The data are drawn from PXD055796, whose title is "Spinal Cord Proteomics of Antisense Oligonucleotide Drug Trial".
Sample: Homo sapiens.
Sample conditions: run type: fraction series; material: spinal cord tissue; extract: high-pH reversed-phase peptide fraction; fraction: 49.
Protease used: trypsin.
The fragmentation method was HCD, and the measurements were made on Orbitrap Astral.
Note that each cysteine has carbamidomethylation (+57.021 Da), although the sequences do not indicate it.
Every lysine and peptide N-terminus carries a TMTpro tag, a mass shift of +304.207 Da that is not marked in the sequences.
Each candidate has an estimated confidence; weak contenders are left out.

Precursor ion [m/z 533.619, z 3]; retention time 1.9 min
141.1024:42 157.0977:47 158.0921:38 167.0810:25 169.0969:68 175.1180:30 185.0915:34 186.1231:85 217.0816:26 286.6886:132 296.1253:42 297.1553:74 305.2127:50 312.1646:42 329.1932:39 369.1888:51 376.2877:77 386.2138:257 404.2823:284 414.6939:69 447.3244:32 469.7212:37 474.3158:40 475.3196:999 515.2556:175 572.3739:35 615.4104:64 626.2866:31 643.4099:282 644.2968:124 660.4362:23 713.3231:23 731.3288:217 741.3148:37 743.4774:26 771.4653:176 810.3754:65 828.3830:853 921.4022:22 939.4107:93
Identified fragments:
141.10 → internal AP-CO
157.10 → internal PS-CO
158.09 → y1-NH3+
167.08 → internal PS-H2O
169.10 → internal AP
175.12 → y1+
185.09 → internal PS
217.08 → internal SE
297.16 → internal PAQ
305.21 → intact tag
312.16 → y3-NH3+
329.19 → y3+
369.19 → y4-NH3+
376.29 → a1+
386.21 → y4+
404.28 → b1+
414.69 → y8++
447.32 → a2+
469.72 → y9-H2O++
475.32 → b2+
515.26 → y5+
572.37 → b3+
615.41 → a4+
626.29 → y6-H2O+
643.41 → b4+
644.30 → y6+
713.32 → y7-H2O+
731.33 → y7+
771.47 → b5+
810.38 → y8-H2O+
828.38 → y8+
939.41 → y9-NH3+
Candidate peptides:
* VAPAQPSEEGPGR | 99%
Mods: only the fixed ones
Share of listed intensity explained: 92%
Backbone bonds with an ion: 11 of 12
Protein match: Eukaryotic translation initiation factor 4B (EIF4B, P23588)
Organism: Homo sapiens
Measured neutral mass: 1597.835 Da